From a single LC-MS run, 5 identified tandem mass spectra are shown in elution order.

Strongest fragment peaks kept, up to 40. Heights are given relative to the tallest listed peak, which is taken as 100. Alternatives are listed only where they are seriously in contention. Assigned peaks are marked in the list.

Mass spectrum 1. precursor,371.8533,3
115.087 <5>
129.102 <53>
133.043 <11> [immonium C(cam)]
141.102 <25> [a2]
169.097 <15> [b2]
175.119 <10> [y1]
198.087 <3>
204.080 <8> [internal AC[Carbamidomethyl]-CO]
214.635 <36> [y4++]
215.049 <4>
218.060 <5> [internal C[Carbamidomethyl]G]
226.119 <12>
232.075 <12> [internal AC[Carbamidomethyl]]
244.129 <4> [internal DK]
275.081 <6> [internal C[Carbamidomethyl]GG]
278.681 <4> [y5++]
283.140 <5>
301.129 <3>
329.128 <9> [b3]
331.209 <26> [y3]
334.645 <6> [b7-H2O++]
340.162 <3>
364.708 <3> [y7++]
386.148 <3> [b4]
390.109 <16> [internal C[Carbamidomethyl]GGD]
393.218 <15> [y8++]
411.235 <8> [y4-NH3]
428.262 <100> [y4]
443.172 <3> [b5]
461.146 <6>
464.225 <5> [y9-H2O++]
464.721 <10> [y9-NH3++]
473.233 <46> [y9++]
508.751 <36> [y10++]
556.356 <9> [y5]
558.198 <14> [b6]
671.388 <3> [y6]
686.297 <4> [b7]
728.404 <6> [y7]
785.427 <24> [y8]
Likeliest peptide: PAC[Carbamidomethyl]GGDKPGVR - firm, 99%
Theoretical neutral mass: 1112.5397 Da; Protein: Aggrecan core protein (ACAN, P16112); Species: Homo sapiens; Neutral mass: 1112.538 Da

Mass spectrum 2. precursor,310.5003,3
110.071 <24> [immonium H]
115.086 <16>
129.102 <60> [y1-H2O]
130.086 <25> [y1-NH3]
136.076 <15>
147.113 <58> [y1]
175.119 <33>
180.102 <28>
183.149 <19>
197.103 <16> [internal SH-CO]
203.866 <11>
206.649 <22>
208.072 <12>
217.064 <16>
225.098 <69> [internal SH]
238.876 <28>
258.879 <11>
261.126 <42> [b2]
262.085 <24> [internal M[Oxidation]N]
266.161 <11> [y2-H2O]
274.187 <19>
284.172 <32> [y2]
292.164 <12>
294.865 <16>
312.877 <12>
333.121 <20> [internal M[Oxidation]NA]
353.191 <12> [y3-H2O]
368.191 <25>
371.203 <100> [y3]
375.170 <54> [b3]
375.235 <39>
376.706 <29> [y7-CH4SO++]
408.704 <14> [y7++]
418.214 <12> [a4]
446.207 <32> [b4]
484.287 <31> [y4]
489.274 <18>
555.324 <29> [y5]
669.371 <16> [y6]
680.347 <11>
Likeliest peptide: IM[Oxidation]NALSHK - firm, 99%
Theoretical neutral mass: 928.4800 Da; Protein: Nesprin-1 (SYNE1, Q8NF91); Species: Homo sapiens; Neutral mass: 928.479 Da

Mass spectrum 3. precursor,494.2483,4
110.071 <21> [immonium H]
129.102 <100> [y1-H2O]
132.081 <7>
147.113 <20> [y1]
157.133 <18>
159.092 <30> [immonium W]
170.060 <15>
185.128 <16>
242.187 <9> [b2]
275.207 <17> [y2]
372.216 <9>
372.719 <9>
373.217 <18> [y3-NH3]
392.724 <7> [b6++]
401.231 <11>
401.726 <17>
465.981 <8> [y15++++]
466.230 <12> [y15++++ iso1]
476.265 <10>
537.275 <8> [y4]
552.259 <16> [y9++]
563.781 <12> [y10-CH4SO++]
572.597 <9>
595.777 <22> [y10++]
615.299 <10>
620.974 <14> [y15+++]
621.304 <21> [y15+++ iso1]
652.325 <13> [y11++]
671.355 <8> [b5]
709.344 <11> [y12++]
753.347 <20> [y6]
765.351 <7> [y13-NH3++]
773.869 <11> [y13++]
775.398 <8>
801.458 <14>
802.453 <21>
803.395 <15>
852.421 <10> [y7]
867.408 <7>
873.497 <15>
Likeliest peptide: IKWENLSNHVTDM[Oxidation]DKK - firm, 99%
Theoretical neutral mass: 1972.9677 Da; Protein: Nesprin-2 (SYNE2, Q8WXH0); Species: Homo sapiens; Neutral mass: 1972.964 Da

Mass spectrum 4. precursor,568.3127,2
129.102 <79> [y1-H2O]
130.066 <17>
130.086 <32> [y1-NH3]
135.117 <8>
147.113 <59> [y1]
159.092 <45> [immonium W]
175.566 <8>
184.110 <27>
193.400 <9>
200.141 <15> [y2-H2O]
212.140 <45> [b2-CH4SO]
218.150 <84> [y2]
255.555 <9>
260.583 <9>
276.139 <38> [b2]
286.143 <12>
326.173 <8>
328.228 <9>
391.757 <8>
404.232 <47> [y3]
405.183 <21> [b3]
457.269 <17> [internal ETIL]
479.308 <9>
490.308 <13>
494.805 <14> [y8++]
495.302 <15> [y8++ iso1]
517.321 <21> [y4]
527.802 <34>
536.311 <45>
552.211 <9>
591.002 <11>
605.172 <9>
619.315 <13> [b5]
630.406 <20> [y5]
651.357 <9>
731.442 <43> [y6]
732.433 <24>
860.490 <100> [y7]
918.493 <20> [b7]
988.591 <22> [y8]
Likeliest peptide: M[Oxidation]KETILWAK - firm, 99%
Theoretical neutral mass: 1134.6107 Da; Protein: Nesprin-2 (SYNE2, Q8WXH0); Species: Homo sapiens; Neutral mass: 1134.611 Da

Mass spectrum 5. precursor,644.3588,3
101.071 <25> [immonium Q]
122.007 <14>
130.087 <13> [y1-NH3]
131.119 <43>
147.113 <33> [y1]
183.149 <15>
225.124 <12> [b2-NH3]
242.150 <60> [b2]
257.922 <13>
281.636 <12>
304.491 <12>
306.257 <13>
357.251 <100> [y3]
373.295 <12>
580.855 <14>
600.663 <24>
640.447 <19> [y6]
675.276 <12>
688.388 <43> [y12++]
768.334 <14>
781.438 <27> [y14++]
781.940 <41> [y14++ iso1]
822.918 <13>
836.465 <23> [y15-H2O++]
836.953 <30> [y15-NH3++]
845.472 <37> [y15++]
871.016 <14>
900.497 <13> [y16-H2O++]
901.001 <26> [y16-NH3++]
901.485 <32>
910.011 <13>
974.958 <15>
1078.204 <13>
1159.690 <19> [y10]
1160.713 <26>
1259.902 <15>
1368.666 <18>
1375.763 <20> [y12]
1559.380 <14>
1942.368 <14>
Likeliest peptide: IQQSVSEFEDKLAVPIK - good, 90%
Theoretical neutral mass: 1930.0411 Da; Protein: Nesprin-1 (SYNE1, Q8NF91); Species: Homo sapiens; Neutral mass: 1930.055 Da

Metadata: Organism: Homo sapiens. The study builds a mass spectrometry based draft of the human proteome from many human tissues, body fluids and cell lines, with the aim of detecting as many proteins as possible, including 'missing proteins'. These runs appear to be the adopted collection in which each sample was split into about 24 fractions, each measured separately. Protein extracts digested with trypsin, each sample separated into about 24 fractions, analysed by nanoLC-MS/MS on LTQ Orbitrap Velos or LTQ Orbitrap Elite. Cleaved with trypsin. The technique used to fragment the peptides was HCD.